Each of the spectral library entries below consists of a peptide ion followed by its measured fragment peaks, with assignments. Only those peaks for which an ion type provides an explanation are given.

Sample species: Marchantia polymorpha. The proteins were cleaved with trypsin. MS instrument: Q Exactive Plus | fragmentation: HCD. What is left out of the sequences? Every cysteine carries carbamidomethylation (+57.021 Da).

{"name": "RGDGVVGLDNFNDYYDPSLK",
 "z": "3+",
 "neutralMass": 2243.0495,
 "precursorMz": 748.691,
 "peak_list": {"120.08": [74, "imm(F)"], "129.10": [13, "y1-H2O"], "130.09": [5, "y1-NH3"], "136.08": [37, "imm(Y)"], "143.12": [8, "int. GL-CO"], "147.11": [15, "y1"], "171.11": [10, "int. GL"], "185.09": [5, "int. PS"], "230.08": [12, "int. DN"], "234.12": [6, "b5-H2O++"], "260.20": [8, "y2"], "262.12": [6, "int. NF"], "286.14": [8, "int. GLD"], "321.17": [4, "b7++"], "329.15": [8, "b3"], "347.23": [5, "y3"], "377.14": [6, "int. DNF"], "377.71": [4, "b8++"], "385.21": [5, "int. VGLD"], "393.14": [3, "int. NDY"], "400.18": [4, "int. GLDN"], "426.27": [7, "y4-H2O"], "435.22": [3, "b9++"], "444.28": [100, "y4"], "457.25": [8, "a5"], "485.24": [36, "b5"], "556.32": [12, "a6"], "559.31": [20, "y5"], "565.78": [22, "b11++"], "584.31": [44, "b6"], "641.33": [45, "b7"], "671.80": [4, "b13-NH3++"], "722.37": [30, "y6"], "726.43": [11, "a8"], "754.42": [26, "b8"], "869.44": [33, "b9"], "885.43": [23, "y7"], "983.49": [43, "b10"], "1000.46": [23, "y8"], "1097.48": [8, "y9-NH3"], "1114.50": [29, "y9"], "1261.56": [5, "y10"], "1359.62": [7, "b13"]}}
Reliability: 99%

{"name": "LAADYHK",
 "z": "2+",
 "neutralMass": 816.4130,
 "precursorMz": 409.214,
 "peak_list": {"110.07": [59, "imm(H)"], "129.10": [71, "y1-H2O"], "130.09": [18, "y1-NH3"], "147.11": [27, "y1"], "157.13": [100, "a2"], "185.13": [50, "b2"], "266.16": [18, "y2-H2O"], "284.17": [40, "y2"], "352.67": [12, "y6++"], "447.24": [37, "y3"], "487.19": [17, "int. ADYH"], "562.26": [17, "y4"], "615.29": [7, "y5-H2O"], "633.30": [89, "y5"], "686.33": [7, "y6-H2O"], "704.33": [86, "y6"]}}
Reliability: 99%

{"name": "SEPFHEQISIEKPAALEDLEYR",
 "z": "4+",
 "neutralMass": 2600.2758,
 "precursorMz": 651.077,
 "peak_list": {"102.06": [16, "imm(E)"], "110.07": [10, "imm(H)"], "141.10": [5, "int. PA-CO"], "169.10": [8, "int. PA"], "173.13": [7, "int. IS-CO"], "175.12": [9, "y1"], "189.09": [100, "a2"], "201.12": [8, "int. IS"], "217.08": [59, "b2"], "240.13": [32, "int. PAA"], "258.14": [5, "int. EK"], "338.18": [29, "y2"], "353.22": [5, "int. PAAL"], "368.23": [6, "int. KPAA"], "382.19": [9, "int. PFH"], "467.22": [20, "y3"], "511.23": [6, "int. EPFH"], "580.31": [22, "y4"], "588.80": [26, "y10++"], "639.28": [14, "int. PFHEQ"], "652.84": [8, "y11++"], "695.33": [30, "y5"], "708.37": [4, "y12-H2O++"], "714.36": [18, "y18+++"], "717.37": [4, "y12++"], "752.37": [12, "int. PFHEQI"], "763.39": [4, "y19+++"], "773.91": [4, "y13++"], "795.74": [40, "y20+++"], "806.37": [5, "y6-H2O"], "817.42": [15, "y14++"], "824.38": [25, "y6"], "937.46": [12, "y7"], "937.99": [4, "y16++"], "1002.52": [8, "y17++"], "1008.50": [13, "y8"], "1071.04": [6, "y18++"], "1079.53": [9, "y9"], "1176.59": [51, "y10"]}}
Reliability: 99%

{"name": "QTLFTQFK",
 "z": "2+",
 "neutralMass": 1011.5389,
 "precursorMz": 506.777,
 "peak_list": {"101.07": [16, "a1"], "120.08": [100, "imm(F)"], "129.10": [51, "y1-H2O"], "130.09": [14, "y1-NH3"], "147.11": [27, "y1"], "212.10": [22, "b2-H2O"], "213.09": [6, "b2-NH3"], "230.11": [19, "b2"], "294.18": [40, "y2"], "325.19": [11, "b3-H2O"], "343.20": [12, "b3"], "377.18": [7, "int. FTQ"], "404.23": [7, "y3-H2O"], "405.21": [12, "y3-NH3"], "422.24": [12, "y3"], "472.25": [8, "b4-H2O"], "497.77": [79, "precursor-H2O++"], "523.29": [55, "y4"], "670.35": [53, "y5"], "701.36": [11, "b6-H2O"], "783.44": [31, "y6"], "884.48": [8, "y7"]}}
Reliability: 99%